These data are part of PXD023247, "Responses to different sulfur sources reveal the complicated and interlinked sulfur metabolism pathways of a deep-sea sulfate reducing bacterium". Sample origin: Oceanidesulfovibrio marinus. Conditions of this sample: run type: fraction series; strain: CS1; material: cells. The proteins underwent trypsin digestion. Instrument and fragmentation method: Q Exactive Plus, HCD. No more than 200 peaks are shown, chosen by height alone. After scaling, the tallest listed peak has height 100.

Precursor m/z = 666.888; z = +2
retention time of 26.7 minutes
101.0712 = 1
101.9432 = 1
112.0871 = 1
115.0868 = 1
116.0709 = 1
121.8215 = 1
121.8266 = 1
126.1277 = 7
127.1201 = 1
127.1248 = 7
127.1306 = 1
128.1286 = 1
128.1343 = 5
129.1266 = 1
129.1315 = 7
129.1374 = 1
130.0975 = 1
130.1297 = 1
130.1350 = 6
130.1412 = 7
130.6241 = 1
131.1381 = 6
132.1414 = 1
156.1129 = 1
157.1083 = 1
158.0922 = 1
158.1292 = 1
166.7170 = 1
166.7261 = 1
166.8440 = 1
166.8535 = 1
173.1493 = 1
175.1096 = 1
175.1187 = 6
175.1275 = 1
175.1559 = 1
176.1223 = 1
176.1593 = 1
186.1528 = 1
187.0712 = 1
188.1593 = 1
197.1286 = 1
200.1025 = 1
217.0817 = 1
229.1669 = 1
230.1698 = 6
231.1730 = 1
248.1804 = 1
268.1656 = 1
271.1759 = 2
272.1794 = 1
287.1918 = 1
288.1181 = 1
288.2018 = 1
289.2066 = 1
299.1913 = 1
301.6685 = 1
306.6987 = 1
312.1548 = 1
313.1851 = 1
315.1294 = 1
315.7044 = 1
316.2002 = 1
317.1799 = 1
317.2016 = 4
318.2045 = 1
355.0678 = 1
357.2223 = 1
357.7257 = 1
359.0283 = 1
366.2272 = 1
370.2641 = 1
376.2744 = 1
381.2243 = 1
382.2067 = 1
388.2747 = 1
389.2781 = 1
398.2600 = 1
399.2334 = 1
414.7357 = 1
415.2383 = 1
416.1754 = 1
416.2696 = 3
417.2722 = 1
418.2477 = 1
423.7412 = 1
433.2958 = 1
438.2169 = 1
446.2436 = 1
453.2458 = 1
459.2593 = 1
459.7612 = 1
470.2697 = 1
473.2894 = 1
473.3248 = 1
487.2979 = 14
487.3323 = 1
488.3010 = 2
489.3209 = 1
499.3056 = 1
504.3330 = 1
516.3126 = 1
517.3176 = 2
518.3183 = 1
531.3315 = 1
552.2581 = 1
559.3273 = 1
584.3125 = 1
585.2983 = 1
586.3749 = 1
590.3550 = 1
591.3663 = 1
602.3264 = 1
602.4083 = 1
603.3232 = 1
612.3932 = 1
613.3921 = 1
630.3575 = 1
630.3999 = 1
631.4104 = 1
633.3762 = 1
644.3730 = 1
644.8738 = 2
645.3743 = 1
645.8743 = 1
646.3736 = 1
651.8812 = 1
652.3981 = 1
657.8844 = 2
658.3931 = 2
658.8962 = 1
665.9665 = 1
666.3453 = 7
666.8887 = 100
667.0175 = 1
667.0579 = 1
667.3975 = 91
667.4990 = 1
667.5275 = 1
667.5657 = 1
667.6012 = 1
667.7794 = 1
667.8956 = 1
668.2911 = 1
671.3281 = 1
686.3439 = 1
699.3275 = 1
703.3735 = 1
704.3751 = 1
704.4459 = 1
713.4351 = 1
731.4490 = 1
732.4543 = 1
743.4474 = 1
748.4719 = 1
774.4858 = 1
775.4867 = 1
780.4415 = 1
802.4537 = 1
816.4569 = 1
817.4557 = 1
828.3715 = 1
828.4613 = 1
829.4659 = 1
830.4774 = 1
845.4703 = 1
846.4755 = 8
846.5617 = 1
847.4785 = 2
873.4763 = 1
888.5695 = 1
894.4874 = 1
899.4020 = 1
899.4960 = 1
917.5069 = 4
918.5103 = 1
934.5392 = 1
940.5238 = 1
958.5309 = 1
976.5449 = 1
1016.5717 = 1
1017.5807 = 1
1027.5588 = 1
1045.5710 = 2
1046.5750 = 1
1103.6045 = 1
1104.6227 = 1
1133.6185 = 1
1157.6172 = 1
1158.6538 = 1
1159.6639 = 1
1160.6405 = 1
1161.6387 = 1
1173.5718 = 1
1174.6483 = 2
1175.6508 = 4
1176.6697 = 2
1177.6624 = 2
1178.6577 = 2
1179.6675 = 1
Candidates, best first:
- (tmt)-SVTITDAQIR - 0.99
Modifications: a TMT 6/10/11-plex tag on the N-terminus
Intensity explained: 60%
Bonds covered: 9 of 9
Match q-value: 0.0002
Taxon: Oceanidesulfovibrio marinus
Measured neutral mass: 1331.761 Da
Stretches of unproven order: none
Annotated peaks: y1 = 175.1187, y2 = 288.2018, y4 = 487.2979, y5 = 602.3264, y5++ = 301.6685, y6 = 703.3735, y7 = 816.4569, y8++ = 459.2593, y9 = 1016.5717, b1 = 317.2016, b2 = 416.2696, b3 = 517.3176, b4 = 630.3999, b5 = 731.4490, b6 = 846.4755, b7 = 917.5069, b8 = 1045.5710, b9 = 1158.6538, y1-H2O = 157.1083, y1-NH3 = 158.0922, y2-NH3 = 271.1759, y3-NH3 = 399.2334, y4-NH3 = 470.2697, y5-H2O = 584.3125, y5-NH3 = 585.2983, y6-NH3 = 686.3439, b2-H2O = 398.2600, b3-H2O = 499.3056, b4-H2O = 612.3932, b5-H2O = 713.4351, b6-H2O = 828.4613, b7-H2O = 899.4960, b8-H2O = 1027.5588, a1 = 289.2066, a2 = 388.2747, a3 = 489.3209, a4 = 602.4083, a8 = 1017.5807, precursor-H2O++ = 657.8844, precursor++ = 666.8887, DA internal = 187.0712, AQ internal = 200.1025, TD internal = 217.0817, TDA internal = 288.1181, AQI internal = 313.1851, DAQ internal = 315.1294, TDAQ internal = 416.1754, Imm-Q = 101.0712, Imm-R-NH3 = 112.0871, cleaved tag = 230.1698, tag reporter = 126.1277, tag reporter = 127.1201, tag reporter = 127.1248, tag reporter = 127.1306, tag reporter = 128.1286, tag reporter = 128.1343, tag reporter = 129.1266, tag reporter = 129.1315, tag reporter = 129.1374, tag reporter = 130.1297, tag reporter = 130.1350, tag reporter = 130.1412, tag reporter = 131.1381, tag reporter iso1 = 132.1414, y1 iso1 = 176.1223, cleaved tag iso1 = 231.1730, y2-NH3 iso1 = 272.1794, b1 iso1 = 318.2045, a2 iso1 = 389.2781, b2 iso1 = 417.2722, y8++ iso1 = 459.7612, y4 iso1 = 488.3010, b3 iso1 = 518.3183, b4-H2O iso1 = 613.3921, y6 iso1 = 704.3751, b5 iso1 = 732.4543, y7 iso1 = 817.4557, b6-H2O iso1 = 829.4659, b6 iso1 = 847.4785, b7 iso1 = 918.5103, b8 iso1 = 1046.5750, b9 iso1 = 1159.6639
Probable co-eluting peptide: (tmt)-SELALSQK(tmt) (2+), giving y1 = 376.2744, b2 = 446.2436, y2 = 504.3330, b3 = 559.3273, y3 = 591.3663, y4 = 704.4459, b5 = 743.4474, y5 = 775.4867, b6 = 830.4774, y6 = 888.5695